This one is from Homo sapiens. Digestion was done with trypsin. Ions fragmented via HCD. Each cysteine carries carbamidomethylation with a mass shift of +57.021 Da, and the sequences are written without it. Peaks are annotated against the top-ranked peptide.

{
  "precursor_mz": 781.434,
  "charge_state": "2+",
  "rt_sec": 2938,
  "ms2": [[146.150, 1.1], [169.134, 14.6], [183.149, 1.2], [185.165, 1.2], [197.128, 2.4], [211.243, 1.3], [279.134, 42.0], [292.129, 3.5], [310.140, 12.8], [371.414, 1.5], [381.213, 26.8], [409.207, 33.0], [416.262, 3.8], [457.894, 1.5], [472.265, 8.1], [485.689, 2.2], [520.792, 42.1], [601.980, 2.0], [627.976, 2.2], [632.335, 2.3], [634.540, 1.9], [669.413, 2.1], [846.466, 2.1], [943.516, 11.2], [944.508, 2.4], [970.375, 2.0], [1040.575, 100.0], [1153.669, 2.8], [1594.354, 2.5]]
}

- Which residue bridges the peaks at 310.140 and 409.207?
  Delta = 99.067; match: valine (V) (residue mass 99.068).

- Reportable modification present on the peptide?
  Yes. Present: cyclisation to pyroglutamate on the N-terminus.

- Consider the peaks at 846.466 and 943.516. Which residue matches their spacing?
  The gap comes to 97.050. The residue that fits is proline (P), residue mass 97.053.

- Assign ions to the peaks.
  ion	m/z
internal PV-CO	169.134
internal PV	197.128
b3-H2O	292.129
b3	310.140
a4	381.213
b4	409.207
y3	416.262
y8++	472.265
y9++	520.792
y5	632.335
y7	846.466
y8	943.516
y9	1040.575
y10	1153.669

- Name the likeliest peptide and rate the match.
  [Gln->pyro-Glu]-QTPVLPPTITDQIR (prob. 99%)

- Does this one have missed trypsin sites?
  No missed cleavages.

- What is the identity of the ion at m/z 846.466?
  The ion observed at m/z 846.466 is y7. It represents the last 7 residues (TITDQIR), charge 1+.

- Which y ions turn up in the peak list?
  y3, y5, y7, y8, y9 and y10.

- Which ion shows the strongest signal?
  m/z 1040.575 is identified as y9, representing the last 9 residues (PPTITDQIR), charge 1+.